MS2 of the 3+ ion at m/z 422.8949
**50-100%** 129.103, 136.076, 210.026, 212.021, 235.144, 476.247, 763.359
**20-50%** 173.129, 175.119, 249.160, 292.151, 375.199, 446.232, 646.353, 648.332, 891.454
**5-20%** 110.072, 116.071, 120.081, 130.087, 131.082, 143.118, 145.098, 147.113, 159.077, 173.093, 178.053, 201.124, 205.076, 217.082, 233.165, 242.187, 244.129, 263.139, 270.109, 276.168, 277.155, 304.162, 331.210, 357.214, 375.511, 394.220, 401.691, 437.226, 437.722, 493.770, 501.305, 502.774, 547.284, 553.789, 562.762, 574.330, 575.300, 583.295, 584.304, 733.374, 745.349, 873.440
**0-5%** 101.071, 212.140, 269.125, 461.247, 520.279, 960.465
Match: VYLKDTATAER
ID confidence: very high
Modified residues: none | Formula: C55H91N15O19 | Monoisotopic mass: 1265.6616 Da | Error: +1.0 ppm | Bonds covered: 10 of 10 | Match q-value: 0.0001 | Protein: Intermembrane lipid transfer protein VPS13C (VPS13C, Q709C8) | Residues: 3711-3721 | Taxon: Homo sapiens | Measured neutral mass: 1265.663 Da | Residues the ladder does not order: none
Annotated peaks:
* 136.076 = immonium Y
* 145.098 = int(TA-CO)
* 173.093 = int(TA)
* 175.119 = y1
* 217.082 = int(DT)
* 235.144 = a2
* 242.187 = int(LK)
* 244.129 = int(KD)
* 249.160 = int(YL-CO)
* 263.139 = b2
* 277.155 = int(YL)
* 304.162 = y2
* 357.214 = int(LKD)
* 375.199 = y3
* 437.226 = y8-H2O 2+
* 437.722 = y8-NH3 2+
* 446.232 = y8 2+
* 476.247 = y4
* 493.770 = y9-H2O 2+
* 502.774 = y9 2+
* 520.279 = int(YLKD)
* 547.284 = y5
* 575.300 = y10-H2O 2+
* 584.304 = y10 2+
* 648.332 = y6
* 745.349 = y7-H2O
* 763.359 = y7
* 873.440 = y8-H2O
* 891.454 = y8

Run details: The biological source of the sample is Homo sapiens. Experimental condition: strain: NB4; material: cells; extract: neutravidin pulldown of biotinylated proteins; method: BioID, label-free DDA, Q Exactive HF-X. The protein sample was treated with trypsin for digestion. The technique used to fragment the peptides was HCD.